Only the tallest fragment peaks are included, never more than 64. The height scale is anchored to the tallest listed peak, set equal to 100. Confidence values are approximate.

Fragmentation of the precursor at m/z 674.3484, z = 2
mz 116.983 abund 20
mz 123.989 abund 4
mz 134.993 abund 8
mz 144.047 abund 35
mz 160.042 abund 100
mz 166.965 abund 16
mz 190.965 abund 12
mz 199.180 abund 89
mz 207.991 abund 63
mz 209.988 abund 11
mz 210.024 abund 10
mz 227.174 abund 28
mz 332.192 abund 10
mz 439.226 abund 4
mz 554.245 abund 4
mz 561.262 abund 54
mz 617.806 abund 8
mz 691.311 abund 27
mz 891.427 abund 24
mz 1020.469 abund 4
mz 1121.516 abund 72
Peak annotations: {"a2": 199.180, "b2": 227.174, "y3": 439.226, "y9++": 561.262, "y10++": 617.806, "y5": 691.311, "y7": 891.427, "y8": 1020.469, "y9": 1121.516}
Candidate: LITESLHDYTR [almost certain, 99%]
Molecular formula: C59H94N16O20
Explained intensity: 51%
Backbone bonds with an ion: 6 of 10
Source protein: Type I restriction enzyme EcoAI R protein (hsdR, Q88DS9)
Residues: 624-634
Organism: Pseudomonas putida
Precursor neutral mass: 1346.682 Da
Residues the ladder does not order: S5-L6, H7-D8, Y9-R11

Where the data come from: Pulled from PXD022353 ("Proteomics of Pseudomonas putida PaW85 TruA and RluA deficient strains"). The sample derives from Pseudomonas putida KT2440. Conditions of this sample: strain: PaW85 (KT2440 isogenic); material: whole cells; genotype: truA deletion; medium: M9 glucose + casamino acids; time: mid-log phase. Digestion enzyme: trypsin. Spectra from LTQ Orbitrap XL.